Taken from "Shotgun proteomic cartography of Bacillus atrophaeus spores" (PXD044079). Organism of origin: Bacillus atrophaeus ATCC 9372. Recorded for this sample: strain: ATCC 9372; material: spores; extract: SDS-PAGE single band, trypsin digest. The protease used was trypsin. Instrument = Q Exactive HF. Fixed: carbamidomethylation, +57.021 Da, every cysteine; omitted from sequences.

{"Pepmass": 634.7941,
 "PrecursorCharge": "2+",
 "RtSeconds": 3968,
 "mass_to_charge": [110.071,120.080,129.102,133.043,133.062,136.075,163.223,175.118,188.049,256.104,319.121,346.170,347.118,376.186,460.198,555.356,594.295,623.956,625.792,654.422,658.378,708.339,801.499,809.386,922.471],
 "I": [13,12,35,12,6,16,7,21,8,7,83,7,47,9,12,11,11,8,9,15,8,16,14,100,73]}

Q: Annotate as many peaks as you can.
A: 133.043 is a1, 136.075 is Imm-Y, 175.118 is y1, 319.121 is a2, 347.118 is b2, 460.198 is b3, 594.295 is y5, 625.792 is prec-18^2, 708.339 is y6, 809.386 is y7, 922.471 is y8

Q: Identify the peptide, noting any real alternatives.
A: CWITNANYAR - 99%